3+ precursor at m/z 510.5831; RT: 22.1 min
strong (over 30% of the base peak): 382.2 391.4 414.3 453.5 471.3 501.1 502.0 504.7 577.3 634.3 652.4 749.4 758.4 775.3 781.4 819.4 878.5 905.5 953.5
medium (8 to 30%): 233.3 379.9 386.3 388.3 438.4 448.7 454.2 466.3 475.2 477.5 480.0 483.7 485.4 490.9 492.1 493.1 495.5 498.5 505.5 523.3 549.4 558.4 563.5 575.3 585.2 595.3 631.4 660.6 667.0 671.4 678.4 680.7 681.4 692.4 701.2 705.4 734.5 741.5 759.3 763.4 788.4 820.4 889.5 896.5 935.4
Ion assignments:
y3 466.3
y4 652.4
y5 781.4
y5^2+ 391.4
y6 896.5
y6^2+ 448.7
y7 953.5
y7^2+ 477.5
b4 414.3
b5 577.3
b6 634.3
b7 749.4
b8 878.5
b11^2+ 692.4
y5-H2O 763.4
a5 549.4
p-H2O^3+ 504.7
Rank 1: RGSLYGDEE[Carbamidomethyl]YRK [50%]; else RGSLYGDE[Carbamidomethyl]EYRK [25%]
The peaks do not settle the modification site.
Measured neutral mass: 1528.727 Da

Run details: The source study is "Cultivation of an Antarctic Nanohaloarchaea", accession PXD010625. Experimental condition: run type: fraction series; organism: Candidatus Nanohaloarchaeum antarcticus with Halorubrum lacusprofundi (enrichment co-culture); material: cells (whole cell protein extract); extract: SDS-PAGE gel slice, in-gel trypsin digest; fraction: gel slice below 52 kDa. The proteins had been digested by trypsin. Spectra were acquired on Orbitrap Fusion Lumos. Fragment m/z values are accurate only to about 0.5.